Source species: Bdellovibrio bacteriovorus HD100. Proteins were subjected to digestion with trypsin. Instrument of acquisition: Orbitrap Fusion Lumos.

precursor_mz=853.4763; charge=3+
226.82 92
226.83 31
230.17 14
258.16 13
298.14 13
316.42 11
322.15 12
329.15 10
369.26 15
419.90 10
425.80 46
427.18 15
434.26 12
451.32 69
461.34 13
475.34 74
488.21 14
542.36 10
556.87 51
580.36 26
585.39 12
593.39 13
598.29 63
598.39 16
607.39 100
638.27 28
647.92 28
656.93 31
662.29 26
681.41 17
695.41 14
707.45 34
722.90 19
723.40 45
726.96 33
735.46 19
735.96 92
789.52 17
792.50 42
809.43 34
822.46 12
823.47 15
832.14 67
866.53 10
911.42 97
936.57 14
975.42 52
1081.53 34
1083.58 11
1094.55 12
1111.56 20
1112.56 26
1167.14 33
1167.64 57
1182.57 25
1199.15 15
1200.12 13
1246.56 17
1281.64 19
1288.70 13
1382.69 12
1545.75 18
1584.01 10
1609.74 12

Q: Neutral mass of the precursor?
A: With 1.00728 as the proton mass, (m/z − 1.00728) × 3 = 2557.407 Da.

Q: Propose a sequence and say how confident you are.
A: (tmtpro)-K(tmtpro)LVYTVTGLPTDNPEM(ox)R
Probability correct: 99%
Next best: none in contention

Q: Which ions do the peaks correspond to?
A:
b5^2+	607.39
y8-64	911.42
b8^2+	735.96
b3^2+	475.34
parent-64^3+	832.14
y5-64	598.29
y8	975.42
b4^2+	556.87
b2^2+	425.80
b9^2+	792.50
y10-64	1081.53
b7^2+	707.45
b8-18^2+	726.96
b6^2+	656.93
b6-18^2+	647.92
y5	662.29
y11-64	1182.57
y12-64	1281.64
y14-64	1545.75
y11	1246.56
b5-18^2+	598.39
b1^2+	369.26
y8^2+	488.21
y2-64	258.16
y14	1609.74
y13-64	1382.69
y2	322.15
b9	1584.01

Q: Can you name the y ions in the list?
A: y2, y5, y8, y11 and y14.

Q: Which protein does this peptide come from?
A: EcxA zinc-binding domain-containing protein (Bd3137, Q6MIL8), residues 669 to 685.

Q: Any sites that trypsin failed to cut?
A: The count is 1, after K1.

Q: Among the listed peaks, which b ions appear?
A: b1, b2, b3, b4, b5, b6, b7, b8 and b9.